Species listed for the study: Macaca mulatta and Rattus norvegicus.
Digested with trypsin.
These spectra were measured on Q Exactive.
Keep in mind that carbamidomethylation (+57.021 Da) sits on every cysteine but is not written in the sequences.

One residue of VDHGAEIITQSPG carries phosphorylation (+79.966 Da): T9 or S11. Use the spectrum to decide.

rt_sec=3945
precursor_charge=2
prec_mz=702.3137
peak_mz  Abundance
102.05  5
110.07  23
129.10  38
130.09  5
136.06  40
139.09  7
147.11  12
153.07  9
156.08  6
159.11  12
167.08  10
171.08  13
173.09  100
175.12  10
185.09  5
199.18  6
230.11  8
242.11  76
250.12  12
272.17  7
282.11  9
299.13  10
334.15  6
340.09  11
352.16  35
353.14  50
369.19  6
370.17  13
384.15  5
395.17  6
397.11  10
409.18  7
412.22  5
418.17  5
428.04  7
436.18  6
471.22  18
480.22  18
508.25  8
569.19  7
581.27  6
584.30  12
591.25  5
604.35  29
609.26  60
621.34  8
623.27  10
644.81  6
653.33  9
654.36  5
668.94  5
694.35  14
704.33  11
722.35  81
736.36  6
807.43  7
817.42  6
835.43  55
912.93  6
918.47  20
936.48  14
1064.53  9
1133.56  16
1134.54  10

A modification at S11 accounts for y3 at 340.09, b9 at 936.48 and b10 at 1064.53, whereas one at T9 does not. The site is S11: VDHGAEIITQS(ph)PG.

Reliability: almost certain
Annotation: 173.09 (y2 +PG), 340.09 (y3 +S(ph)), 569.19 (y5 +TQ), 352.16 (b3 +VDH), 409.18 (b4 +G), 480.22 (b5 +A), 609.26 (b6 +E), 722.35 (b7 +I), 835.43 (b8 +I), 936.48 (b9 +T), 1064.53 (b10 +Q), 242.11 (y3-H3PO4), 370.17 (y4-H3PO4), 471.22 (y5-H3PO4), 584.30 (y6-H3PO4), 334.15 (b3-H2O), 591.25 (b6-H2O), 704.33 (b7-H2O), 817.42 (b8-H2O), 918.47 (b9-H2O), 1133.56 (b11-H3PO4), 581.27 (a6), 694.35 (a7), 807.43 (a8), 653.33 (parent-H3PO4^2+), 230.11 (int TQ), 395.17 (int HGAE), 397.11 (int TQS(ph)), 102.05 (imm. E), 110.07 (imm. H)